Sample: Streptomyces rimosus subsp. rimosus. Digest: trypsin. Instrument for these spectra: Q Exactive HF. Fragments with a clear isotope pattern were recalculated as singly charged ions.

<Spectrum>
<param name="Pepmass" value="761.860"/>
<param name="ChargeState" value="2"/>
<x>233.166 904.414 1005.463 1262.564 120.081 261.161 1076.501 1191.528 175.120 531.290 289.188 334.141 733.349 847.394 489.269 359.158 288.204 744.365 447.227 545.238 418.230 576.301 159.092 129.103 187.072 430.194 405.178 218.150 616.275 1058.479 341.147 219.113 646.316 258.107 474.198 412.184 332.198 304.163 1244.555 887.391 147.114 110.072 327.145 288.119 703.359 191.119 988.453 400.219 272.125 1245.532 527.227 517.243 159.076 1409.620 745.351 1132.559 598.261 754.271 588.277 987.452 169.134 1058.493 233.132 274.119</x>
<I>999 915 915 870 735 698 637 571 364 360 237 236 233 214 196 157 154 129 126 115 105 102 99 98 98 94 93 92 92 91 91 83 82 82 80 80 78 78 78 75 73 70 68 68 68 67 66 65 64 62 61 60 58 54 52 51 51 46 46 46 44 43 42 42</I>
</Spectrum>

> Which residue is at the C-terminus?
It is arginine (R).

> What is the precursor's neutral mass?
In daltons, 1521.705, from (m/z − 1.00728) × 2.

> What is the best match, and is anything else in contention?
LFADATGNSDNLER (confident)

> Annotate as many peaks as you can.
Imm-F at 120.081, TG internal at 159.076, y1+ at 175.120, AD internal at 187.072, FA-CO internal at 191.119, FA internal at 219.113, a2+ at 233.166, ADA internal at 258.107, b2+ at 261.161, DAT internal at 288.119, y2+ at 304.163, b3+ at 332.198, FAD internal at 334.141, ADAT internal at 359.158, y3-NH3+ at 400.219, FADA internal at 405.178, SDNL internal at 430.194, b4+ at 447.227, y4+ at 531.290, y5+ at 646.316, y6+ at 733.349, y7+ at 847.394, y8-NH3+ at 887.391, y8+ at 904.414, y9-H2O+ at 987.452, y9+ at 1005.463, y10-H2O+ at 1058.493, y10+ at 1076.501, y11+ at 1191.528, y12-H2O+ at 1244.555, y12-NH3+ at 1245.532, y12+ at 1262.564

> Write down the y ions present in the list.
y1, y2, y4, y5, y6, y7, y8, y9, y10, y11 and y12.